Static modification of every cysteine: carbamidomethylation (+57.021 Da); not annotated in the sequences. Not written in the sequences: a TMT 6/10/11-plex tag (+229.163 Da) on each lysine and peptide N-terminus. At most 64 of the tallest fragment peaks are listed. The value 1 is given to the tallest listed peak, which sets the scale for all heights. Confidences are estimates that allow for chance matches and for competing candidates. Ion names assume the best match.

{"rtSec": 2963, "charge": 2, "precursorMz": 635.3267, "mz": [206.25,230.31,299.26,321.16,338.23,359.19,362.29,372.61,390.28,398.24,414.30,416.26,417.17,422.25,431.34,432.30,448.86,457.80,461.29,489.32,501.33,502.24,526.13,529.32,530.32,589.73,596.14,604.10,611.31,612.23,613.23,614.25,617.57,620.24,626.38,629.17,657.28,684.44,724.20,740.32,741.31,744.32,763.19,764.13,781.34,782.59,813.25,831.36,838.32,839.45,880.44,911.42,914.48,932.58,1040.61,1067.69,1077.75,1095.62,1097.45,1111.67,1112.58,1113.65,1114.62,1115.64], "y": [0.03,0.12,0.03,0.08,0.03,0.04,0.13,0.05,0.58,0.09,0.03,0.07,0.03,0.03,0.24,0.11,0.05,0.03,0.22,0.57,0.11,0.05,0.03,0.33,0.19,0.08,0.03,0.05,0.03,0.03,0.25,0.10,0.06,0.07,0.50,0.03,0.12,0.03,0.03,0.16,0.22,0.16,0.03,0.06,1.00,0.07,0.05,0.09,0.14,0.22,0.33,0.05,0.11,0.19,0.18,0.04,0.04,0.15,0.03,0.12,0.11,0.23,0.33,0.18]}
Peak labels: {"338.23": "y2+", "526.13": "y4+", "613.23": "y5+", "684.44": "y6+", "781.34": "y7+", "880.44": "y8+", "390.28": "b1+", "489.32": "b2+", "657.28": "b4+", "744.32": "b5+", "831.36": "b6+", "932.58": "b7+", "1095.62": "b8+", "321.16": "y2-NH3+", "422.25": "y3-NH3+", "914.48": "b7-H2O+", "362.29": "a1+", "461.29": "a2+", "626.38": "precursor-H2O++", "614.25": "y5+ isotope"}
Interpretation: CVPASSTYR, probability 0.99
Modified residues: only the fixed ones
Monoisotopic mass: 1268.6386 Da
Bonds covered: 8 of 8
Source protein: Non-specific serine/threonine protein kinase (PAPYR_12751, A0ABQ8U3T6)
Location: 406-414
Organism: Paratrimastix pyriformis
Stretches of unproven order: none

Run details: Sample species: Paratrimastix pyriformis. Sample details: material: cells; tmt channels: differential centrifugation subcellular fractions (LOPIT). Protein digestion was performed with trypsin. Measured on Orbitrap Fusion (CID). Expect fragment mass errors of up to 0.5 m/z.